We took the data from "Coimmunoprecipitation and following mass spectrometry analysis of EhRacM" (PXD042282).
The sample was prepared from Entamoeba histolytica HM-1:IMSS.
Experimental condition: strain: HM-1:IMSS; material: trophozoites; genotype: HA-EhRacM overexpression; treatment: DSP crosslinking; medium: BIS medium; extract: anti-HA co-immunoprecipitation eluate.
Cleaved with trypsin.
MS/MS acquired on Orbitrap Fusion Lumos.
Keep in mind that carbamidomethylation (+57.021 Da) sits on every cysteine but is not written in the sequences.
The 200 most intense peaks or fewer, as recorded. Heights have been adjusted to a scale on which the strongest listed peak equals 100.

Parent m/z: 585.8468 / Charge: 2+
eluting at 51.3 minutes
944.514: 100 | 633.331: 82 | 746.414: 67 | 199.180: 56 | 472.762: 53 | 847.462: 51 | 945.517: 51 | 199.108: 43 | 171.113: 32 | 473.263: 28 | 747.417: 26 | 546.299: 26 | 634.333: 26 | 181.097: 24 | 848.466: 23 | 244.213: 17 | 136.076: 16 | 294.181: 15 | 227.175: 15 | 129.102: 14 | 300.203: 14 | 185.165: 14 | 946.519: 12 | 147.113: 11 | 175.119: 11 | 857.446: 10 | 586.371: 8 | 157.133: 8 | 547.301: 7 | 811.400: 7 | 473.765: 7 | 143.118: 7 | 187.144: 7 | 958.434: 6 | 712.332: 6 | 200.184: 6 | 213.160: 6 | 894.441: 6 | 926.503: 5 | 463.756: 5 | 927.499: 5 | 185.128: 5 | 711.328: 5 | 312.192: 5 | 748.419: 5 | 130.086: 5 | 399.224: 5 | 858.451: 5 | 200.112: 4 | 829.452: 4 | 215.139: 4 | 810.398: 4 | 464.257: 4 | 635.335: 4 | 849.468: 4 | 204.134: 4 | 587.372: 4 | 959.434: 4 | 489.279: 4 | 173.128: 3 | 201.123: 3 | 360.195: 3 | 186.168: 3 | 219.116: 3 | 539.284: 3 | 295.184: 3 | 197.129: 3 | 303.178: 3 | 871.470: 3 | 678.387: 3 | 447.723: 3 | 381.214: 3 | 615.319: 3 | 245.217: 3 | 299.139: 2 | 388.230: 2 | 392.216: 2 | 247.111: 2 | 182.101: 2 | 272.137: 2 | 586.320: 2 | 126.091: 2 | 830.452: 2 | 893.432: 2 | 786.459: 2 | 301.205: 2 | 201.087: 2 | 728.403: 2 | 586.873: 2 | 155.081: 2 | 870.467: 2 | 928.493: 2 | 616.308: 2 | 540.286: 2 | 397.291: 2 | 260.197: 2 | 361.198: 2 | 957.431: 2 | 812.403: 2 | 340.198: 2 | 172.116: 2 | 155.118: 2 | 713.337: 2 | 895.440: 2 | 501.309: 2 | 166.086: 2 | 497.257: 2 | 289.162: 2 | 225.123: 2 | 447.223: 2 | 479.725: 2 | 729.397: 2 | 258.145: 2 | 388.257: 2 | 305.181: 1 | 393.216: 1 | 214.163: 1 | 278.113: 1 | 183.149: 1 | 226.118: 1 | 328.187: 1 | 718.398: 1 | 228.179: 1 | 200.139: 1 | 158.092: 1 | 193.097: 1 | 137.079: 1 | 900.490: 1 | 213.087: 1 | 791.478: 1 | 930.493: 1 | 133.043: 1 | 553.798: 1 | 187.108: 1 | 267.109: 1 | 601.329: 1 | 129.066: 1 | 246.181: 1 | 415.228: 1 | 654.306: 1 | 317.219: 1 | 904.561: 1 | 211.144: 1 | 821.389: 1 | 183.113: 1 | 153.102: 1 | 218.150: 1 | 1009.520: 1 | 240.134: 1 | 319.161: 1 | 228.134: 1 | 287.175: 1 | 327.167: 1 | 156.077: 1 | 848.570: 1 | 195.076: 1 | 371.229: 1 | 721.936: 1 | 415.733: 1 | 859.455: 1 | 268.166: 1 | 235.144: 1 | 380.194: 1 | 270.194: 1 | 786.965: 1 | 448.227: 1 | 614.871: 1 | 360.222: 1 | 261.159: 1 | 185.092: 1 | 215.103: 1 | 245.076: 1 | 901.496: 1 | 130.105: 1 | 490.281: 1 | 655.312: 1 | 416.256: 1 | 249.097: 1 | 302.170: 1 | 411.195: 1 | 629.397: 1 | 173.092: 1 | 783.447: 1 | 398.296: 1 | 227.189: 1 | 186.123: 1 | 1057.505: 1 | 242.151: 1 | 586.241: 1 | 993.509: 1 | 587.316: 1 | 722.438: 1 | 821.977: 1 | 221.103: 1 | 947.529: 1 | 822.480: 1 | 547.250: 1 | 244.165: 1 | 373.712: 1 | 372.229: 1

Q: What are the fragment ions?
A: 158.092 is y_1-NH3, 171.113 is int. PT-CO, 172.116 is int. PT-CO iso1, 173.128 is int. IS-CO, 175.119 is y_1, 181.097 is int. PT-H2O, 182.101 is int. PT-H2O iso1, 183.113 is int. IS-H2O, 183.149 is int. IP-CO, 187.144 is int. TI-CO, 197.129 is int. TI-H2O, 199.108 is int. PT, 199.180 is a_2, 200.112 is int. PT iso1, 200.184 is a_2 iso1, 201.123 is int. IS, 211.144 is int. IP, 215.139 is int. TI, 227.175 is b_2, 228.179 is b_2 iso1, 240.134 is int. ISG-H2O, 258.145 is int. ISG, 272.137 is y_2-NH3, 289.162 is y_2, 294.181 is int. IPT-H2O, 295.184 is int. IPT-H2O iso1, 302.170 is int. TIS, 312.192 is int. IPT, 373.712 is y_7^2, 388.230 is y_3, 399.224 is int. PTIS, 415.228 is y_8-H2O^2, 415.733 is y_8-H2O^2 iso1, 463.756 is y_9-H2O^2, 464.257 is y_9-H2O^2 iso1, 472.762 is y_9^2, 473.263 is y_9^2 iso1, 473.765 is y_9^2 iso2, 489.279 is y_4, 490.281 is y_4 iso1, 546.299 is y_5, 547.301 is y_5 iso1, 615.319 is y_6-H2O, 616.308 is y_6-NH3, 633.331 is y_6, 634.333 is y_6 iso1, 635.335 is y_6 iso2, 728.403 is y_7-H2O, 746.414 is y_7, 747.417 is y_7 iso1, 748.419 is y_7 iso2, 829.452 is y_8-H2O, 830.452 is y_8-H2O iso1, 847.462 is y_8, 848.466 is y_8 iso1, 849.468 is y_8 iso2, 926.503 is y_9-H2O, 927.499 is y_9-H2O iso1, 944.514 is y_9, 945.517 is y_9 iso1, 946.519 is y_9 iso2, 947.529 is y_9 iso3

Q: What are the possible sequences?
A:
1. IIPTISGTVNR	high, 99%
Likely also present: IVM(ox)VGDFSTGK, 2+, precursor 585.30. Ions: 147.113 is y_1, 204.134 is y_2, 213.160 is b_2, 305.181 is y_3, 360.195 is b_3, 392.216 is y_4, 539.284 is y_5, 654.306 is y_6, 711.328 is y_7, 810.398 is y_8, 957.431 is y_9